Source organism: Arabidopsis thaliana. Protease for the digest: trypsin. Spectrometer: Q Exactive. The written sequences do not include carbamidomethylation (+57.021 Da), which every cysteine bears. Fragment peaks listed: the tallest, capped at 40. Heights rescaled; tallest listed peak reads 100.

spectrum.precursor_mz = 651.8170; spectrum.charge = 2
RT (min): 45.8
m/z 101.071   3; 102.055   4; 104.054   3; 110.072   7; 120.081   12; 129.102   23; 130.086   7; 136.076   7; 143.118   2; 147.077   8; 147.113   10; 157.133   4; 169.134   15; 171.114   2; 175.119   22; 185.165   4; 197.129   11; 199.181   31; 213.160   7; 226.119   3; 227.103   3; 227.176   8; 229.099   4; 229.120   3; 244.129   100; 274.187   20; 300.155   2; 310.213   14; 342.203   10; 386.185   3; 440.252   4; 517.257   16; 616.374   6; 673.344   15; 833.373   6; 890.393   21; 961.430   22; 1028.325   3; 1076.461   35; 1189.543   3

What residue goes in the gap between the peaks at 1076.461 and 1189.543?
They sit 113.082 apart, and that matches leucine or isoleucine (L/I) (residue mass 113.084).

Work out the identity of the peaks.
175.119 = y1 +R, 517.257 = y5, 673.344 = y7 +GV, 833.373 = y8 +C, 890.393 = y9 +G, 961.430 = y10 +A, 1076.461 = y11 +D, 1189.543 = y12 +L, 227.176 = b2 +IL, 342.203 = b3 +D, 386.185 = y3-NH3, 300.155 = y6-NH3^2+, 199.181 = a2, 229.099 = internal PM, 104.054 = immonium M

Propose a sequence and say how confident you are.
ILDAGCGVGGPMR
P(correct): 99%

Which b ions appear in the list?
b2 and b3.